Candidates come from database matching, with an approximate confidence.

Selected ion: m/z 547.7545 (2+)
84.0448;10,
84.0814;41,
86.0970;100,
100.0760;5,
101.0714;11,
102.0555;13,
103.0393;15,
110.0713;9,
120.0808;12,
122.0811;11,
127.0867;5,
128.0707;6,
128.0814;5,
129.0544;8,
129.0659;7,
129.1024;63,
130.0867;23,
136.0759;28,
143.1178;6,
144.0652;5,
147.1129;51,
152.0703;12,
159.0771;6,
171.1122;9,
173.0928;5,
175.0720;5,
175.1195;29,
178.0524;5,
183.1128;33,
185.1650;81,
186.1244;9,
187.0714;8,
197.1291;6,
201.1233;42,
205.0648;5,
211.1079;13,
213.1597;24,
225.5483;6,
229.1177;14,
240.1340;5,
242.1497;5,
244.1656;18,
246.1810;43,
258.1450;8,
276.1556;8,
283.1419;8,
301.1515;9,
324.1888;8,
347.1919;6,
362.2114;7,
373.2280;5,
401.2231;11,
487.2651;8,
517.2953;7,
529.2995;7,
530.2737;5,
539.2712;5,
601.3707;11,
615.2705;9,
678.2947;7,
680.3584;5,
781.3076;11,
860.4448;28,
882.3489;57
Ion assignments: immonium E-H2O (84.0448); immonium K-NH3 (84.0814); immonium L/I (86.0970); immonium E (102.0555); y(1)-H2O (129.1024); y(1)-NH3 (130.0867); y(1) (147.1129); a(2) (185.1650); b(2) (213.1597); y(2)-H2O (258.1450); y(2) (276.1556); y(6) (678.2947); y(7) (781.3076); y(8) (882.3489)
Suggested sequence: LVTCEGSEEK
P(correct): 0.99
Competing matches: n/a
Calculated monoisotopic mass: 1093.4961 Da
Precursor mass error: -1.5 ppm
Matched intensity: 48%
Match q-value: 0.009
Protein match: Signal recognition particle subunit SRP54 (SRP54, P20424)
Protein's organism: Saccharomyces cerevisiae
Order not shown by the fragments: L1-V2, E5-E8

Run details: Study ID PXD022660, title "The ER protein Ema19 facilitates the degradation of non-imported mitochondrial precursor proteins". Species listed for the study: Chlamydomonas reinhardtii and Saccharomyces cerevisiae. Sample conditions: material: cell lysate; medium: full medium with 2% glucose; extract: GFP-Trap co-immunoprecipitation, on-bead tryptic digest. Enzymatic digestion was performed using trypsin. The peptides were measured on Q Exactive HF. Note that fragments of known charge are reported as if singly charged.